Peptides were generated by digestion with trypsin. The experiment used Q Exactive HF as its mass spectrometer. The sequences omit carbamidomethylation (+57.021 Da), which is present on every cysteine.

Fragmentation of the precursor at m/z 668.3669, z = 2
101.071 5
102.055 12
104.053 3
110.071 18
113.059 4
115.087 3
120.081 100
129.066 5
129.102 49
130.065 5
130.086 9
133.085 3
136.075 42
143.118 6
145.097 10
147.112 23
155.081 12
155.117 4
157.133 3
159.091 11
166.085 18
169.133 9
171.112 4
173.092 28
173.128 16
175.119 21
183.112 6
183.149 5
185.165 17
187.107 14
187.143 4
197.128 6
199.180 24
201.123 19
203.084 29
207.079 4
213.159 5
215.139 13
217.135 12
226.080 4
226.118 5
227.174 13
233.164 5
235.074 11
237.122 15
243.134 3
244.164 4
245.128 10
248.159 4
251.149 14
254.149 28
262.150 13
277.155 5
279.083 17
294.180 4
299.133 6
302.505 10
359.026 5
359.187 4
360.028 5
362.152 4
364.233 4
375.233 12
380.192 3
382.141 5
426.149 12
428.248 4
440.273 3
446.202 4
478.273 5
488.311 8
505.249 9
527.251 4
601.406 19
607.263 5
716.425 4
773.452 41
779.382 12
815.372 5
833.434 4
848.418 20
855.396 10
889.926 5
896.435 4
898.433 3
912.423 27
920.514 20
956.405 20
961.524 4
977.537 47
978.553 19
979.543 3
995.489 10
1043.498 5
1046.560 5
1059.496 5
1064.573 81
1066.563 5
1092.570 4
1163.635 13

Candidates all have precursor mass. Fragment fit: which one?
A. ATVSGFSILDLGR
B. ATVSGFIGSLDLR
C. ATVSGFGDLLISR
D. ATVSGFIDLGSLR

The answer is C. Matched b and y ions: 8 for A, 8 for B, 14 for C and 9 for D.

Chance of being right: 99%
Marked peaks:
175.119: y1
262.150: y2
375.233: y3
488.311: y4
601.406: y5
716.425: y6
773.452: y7
920.514: y8
977.537: y9
1064.573: y10
1163.635: y11
173.092: b2
359.187: b4
848.418: b9
245.128: y2-NH3
1046.560: y10-H2O
155.081: b2-H2O
254.149: b3-H2O
145.097: a2
244.164: a3
173.128: TV-CO internal
183.112: TV-H2O internal
187.107: VS internal
199.180: LL-CO internal
201.123: TV internal
227.174: LL internal
120.081: imm(F)